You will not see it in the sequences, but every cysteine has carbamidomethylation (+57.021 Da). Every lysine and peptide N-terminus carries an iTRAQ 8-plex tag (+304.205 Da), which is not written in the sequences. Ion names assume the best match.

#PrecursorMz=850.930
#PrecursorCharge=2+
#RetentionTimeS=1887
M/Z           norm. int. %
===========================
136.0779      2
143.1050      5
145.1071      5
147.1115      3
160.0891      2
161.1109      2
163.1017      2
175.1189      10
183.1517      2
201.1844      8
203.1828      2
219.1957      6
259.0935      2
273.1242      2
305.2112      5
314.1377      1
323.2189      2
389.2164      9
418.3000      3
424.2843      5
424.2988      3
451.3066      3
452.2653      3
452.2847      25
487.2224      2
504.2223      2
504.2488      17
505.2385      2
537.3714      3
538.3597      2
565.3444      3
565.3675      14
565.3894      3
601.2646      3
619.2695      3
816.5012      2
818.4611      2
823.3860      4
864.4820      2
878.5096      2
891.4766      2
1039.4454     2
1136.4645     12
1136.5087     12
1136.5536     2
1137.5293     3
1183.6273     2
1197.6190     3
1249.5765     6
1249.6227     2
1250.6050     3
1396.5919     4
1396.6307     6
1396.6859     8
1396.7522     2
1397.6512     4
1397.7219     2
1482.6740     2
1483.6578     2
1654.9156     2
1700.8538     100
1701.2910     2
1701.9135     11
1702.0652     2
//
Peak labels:
175.1189 y_1
389.2164 y_3
504.2488 y_4
619.2695 y_5
1039.4454 y_9
1136.5087 y_10
1249.5765 y_11
452.2847 b_1
565.3675 b_2
878.5096 b_5
1197.6190 b_8
273.1242 y_2-NH3
487.2224 y_4-NH3
601.2646 y_5-H2O
424.2843 a_1
537.3714 a_2
1700.8538 p
314.1377 internal PSE
Sequences that fit:
1) FLPSEFGN(+0.98)DVDR [99%]
PTMs: deamidation on N8
Molecular formula: C69[13C]7H113N18[15N]O25
Monoisotopic mass: 1699.8360 Da
Cleavages seen: 8 of 11
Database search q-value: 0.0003
Measured neutral mass: 1699.845 Da
Order not fixed by the main ion series: S4-E5, F6-G7, V10-D11

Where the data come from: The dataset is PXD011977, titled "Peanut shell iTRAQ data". The sample originates from Arachis hypogaea. The sample: run type: fraction series; material: shell; extract: high-pH reversed-phase peptide fraction; itraq channels: mixed treatment conditions. The enzyme used for digestion was trypsin. The experiment used TripleTOF 5600 as its mass spectrometer.